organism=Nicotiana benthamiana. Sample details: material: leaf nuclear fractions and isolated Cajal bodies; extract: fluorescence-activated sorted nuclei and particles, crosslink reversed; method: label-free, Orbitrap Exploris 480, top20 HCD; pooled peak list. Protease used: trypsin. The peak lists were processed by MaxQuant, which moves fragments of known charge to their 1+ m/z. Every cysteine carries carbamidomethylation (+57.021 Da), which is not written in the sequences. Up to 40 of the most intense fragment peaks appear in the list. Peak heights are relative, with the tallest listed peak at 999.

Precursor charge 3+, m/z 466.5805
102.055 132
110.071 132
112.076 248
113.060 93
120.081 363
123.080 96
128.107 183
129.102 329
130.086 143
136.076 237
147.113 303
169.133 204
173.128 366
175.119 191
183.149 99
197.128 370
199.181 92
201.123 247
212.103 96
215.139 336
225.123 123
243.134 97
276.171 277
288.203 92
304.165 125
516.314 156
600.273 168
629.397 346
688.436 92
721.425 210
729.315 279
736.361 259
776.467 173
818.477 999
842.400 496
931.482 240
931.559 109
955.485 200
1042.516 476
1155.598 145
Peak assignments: 102.055 a1, 110.071 imm(H), 129.102 y1-H2O, 130.086 y1-NH3, 147.113 y1, 215.139 a2, 225.123 b2-H2O, 243.134 b2, 600.273 y5, 729.315 y6, 842.400 y7, 955.485 y8, 1042.516 y9, 1155.598 y10
Peptide: ELLSLLEHDNSK (0.99)
Chemical formula: C60H100N16O22
Error: -0.1 ppm
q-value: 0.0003
Order not fixed by the main ion series: E1-L2, H8-S11